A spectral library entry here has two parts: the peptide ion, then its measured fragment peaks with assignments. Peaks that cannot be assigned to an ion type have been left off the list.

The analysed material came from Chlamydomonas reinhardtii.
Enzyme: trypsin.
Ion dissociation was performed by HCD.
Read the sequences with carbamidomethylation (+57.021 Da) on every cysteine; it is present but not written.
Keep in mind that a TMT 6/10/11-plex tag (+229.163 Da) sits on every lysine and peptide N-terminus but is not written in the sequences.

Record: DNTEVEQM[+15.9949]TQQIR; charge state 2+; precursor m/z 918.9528
175.118	10	y1
230.169	4	whole tag
271.176	2	y2-NH3
345.195	9	b1
416.260	2	y3
431.242	1	a2
459.238	2	b2
544.316	2	y4
645.362	2	y5
661.331	1	a4
689.327	11	b4
728.405	1	y6-CH4SO
788.393	10	b5
856.459	4	y7-CH4SO
886.948	100	parent-CH4SO²⁺
909.936	1	parent-H2O²⁺
985.498	3	y8-CH4SO
1017.503	2	a7
1045.496	4	b7
1084.567	2	y9-CH4SO
1128.526	2	b8-CH4SO
1213.607	2	y10-CH4SO
1314.665	1	y11-CH4SO
1428.704	6	y12-CH4SO
Conf.: very strong

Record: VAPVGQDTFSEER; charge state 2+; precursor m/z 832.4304
120.080	11	imm. F
158.092	5	y1-NH3
175.118	42	y1
230.169	77	whole tag
249.121	4	int TF
301.242	24	a1
304.160	26	y2
329.237	48	b1
372.278	13	a2
400.273	45	b2
503.209	3	y4-NH3
568.399	6	a4
596.393	12	b4
653.414	6	b5
750.338	3	y6-H2O
768.348	100	y6
781.473	5	b6
823.412	5	parent-H2O²⁺
865.372	4	y7-H2O
866.348	5	y7-NH3
879.473	4	b7-NH3
883.375	17	y7
896.500	18	b7
997.544	4	b8
1068.458	4	y9
1167.528	5	y10
1264.577	23	y11
1335.610	12	y12
Conf.: very strong

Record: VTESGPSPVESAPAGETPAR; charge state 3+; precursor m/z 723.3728
141.102	15	int AP-CO
169.097	14	int AP
169.133	44	int PV-CO
175.118	26	y1
197.128	19	int PV
230.169	24	whole tag
326.168	10	int PVE
326.183	10	y3-NH3
329.237	16	b1
343.207	10	y3
355.160	7	int PAGE
399.707	9	y8²⁺
430.284	7	b2
435.230	9	y9²⁺
444.256	15	y4
559.326	21	b3
628.347	7	b4-H2O
630.320	18	y6
646.359	20	b4
685.370	17	b5-H2O
701.356	18	y7
703.379	42	b5
798.407	100	y8
800.426	8	b6
859.469	21	a7
869.450	41	y9
887.463	56	b7
956.475	20	y10
1085.518	11	y11
1086.522	11	y11 M+1
Conf.: very strong

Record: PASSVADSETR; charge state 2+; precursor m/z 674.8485
158.092	16	y1-NH3
175.119	36	y1
230.170	79	whole tag
259.139	16	y2-NH3
276.166	75	y2
370.264	13	a2
398.259	18	b2
485.290	9	b3
492.240	100	y4
554.313	4	b4-H2O
572.322	29	b4
643.395	4	a5
653.380	4	b5-H2O
665.840	9	parent-H2O²⁺
671.390	26	b5
678.301	3	y6
742.430	17	b6
857.453	64	b7
926.471	4	b8-H2O
944.484	9	b8
951.438	17	y9
1022.472	9	y10
1045.532	12	a9
1073.523	21	b9
Conf.: very strong

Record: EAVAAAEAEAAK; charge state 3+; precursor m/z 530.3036
115.086	3	int AA-CO
143.081	6	int AA
173.091	13	int AE-CO
183.076	6	int AE-H2O
201.086	37	int AE
224.159	3	y2²⁺
230.169	18	whole tag
272.123	8	int AAE
359.211	6	b1
376.274	52	y1
402.253	2	a2
430.248	15	b2
447.310	66	y2
501.321	4	a3
518.347	56	y3
600.352	78	b4
629.378	7	y4-H2O
643.395	4	a5
647.389	22	y4
671.389	100	b5
714.431	3	a6
718.427	11	y5
742.426	57	b6
843.474	3	a7
871.468	26	b7
942.503	4	b8
Conf.: very strong